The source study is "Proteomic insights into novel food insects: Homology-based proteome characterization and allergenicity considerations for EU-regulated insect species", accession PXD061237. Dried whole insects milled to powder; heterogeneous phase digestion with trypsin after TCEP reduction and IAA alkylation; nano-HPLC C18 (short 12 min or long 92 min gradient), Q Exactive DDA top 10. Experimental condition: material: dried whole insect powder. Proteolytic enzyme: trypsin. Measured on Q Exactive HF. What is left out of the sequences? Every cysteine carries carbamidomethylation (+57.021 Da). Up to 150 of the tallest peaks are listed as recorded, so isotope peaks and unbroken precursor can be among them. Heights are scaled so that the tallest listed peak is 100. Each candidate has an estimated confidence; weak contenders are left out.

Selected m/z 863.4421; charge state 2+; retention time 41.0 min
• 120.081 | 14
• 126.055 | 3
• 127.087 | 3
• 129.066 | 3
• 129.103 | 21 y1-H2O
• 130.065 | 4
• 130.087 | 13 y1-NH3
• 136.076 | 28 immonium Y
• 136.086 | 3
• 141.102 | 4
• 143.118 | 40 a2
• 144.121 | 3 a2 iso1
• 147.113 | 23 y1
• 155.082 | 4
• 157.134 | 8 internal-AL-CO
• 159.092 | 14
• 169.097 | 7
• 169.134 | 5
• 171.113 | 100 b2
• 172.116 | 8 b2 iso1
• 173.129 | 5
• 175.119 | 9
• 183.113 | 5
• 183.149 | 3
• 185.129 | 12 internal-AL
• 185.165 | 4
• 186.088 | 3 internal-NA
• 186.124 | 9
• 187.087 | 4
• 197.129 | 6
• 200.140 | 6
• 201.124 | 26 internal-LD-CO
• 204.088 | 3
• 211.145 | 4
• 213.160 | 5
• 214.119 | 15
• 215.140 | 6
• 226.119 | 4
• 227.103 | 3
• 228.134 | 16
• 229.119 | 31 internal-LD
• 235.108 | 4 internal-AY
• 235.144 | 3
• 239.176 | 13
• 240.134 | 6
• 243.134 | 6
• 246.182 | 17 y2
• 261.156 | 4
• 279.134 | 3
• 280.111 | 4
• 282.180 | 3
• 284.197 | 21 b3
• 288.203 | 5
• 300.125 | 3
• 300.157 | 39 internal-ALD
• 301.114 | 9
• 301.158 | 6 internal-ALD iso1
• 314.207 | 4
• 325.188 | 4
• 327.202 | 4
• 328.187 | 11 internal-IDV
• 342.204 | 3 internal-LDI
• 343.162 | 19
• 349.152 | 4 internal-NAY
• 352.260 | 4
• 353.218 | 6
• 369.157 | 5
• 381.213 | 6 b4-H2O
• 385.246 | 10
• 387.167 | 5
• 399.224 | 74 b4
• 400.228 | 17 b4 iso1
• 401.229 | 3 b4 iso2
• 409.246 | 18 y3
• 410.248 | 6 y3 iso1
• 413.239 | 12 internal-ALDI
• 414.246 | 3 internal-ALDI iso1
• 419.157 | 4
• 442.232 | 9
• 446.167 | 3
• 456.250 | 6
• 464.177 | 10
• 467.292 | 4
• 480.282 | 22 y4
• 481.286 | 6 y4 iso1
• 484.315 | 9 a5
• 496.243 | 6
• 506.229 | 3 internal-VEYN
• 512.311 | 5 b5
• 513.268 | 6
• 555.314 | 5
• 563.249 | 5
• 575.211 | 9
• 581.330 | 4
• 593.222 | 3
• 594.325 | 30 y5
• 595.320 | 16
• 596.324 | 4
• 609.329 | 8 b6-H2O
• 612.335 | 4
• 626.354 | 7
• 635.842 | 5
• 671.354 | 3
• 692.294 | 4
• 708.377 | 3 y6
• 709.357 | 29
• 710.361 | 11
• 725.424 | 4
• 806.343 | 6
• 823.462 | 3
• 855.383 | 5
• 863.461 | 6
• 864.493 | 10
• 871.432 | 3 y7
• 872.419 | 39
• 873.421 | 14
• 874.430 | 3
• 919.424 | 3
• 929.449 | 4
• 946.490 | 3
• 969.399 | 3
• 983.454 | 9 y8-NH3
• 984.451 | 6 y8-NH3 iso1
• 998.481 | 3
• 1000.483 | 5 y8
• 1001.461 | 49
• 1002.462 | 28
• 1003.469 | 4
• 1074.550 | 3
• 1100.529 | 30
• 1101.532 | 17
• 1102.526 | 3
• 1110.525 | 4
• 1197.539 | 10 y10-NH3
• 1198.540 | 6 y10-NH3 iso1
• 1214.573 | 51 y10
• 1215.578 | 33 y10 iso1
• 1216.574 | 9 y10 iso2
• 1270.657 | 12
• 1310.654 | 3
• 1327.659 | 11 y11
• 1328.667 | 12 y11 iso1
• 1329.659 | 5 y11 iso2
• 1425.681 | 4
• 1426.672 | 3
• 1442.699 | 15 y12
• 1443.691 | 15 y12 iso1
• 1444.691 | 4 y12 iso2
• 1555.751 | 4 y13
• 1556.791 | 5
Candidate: VALDIDVEYNNAYVK
Estimated probability: 99%
Chemical formula: C78H120N18O26
Calculated mass: 1724.8621 Da
Mass error: +4.4 ppm
Backbone bonds with an ion: 12 of 14
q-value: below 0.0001
Stretches of unproven order: V1-A2, D6-V7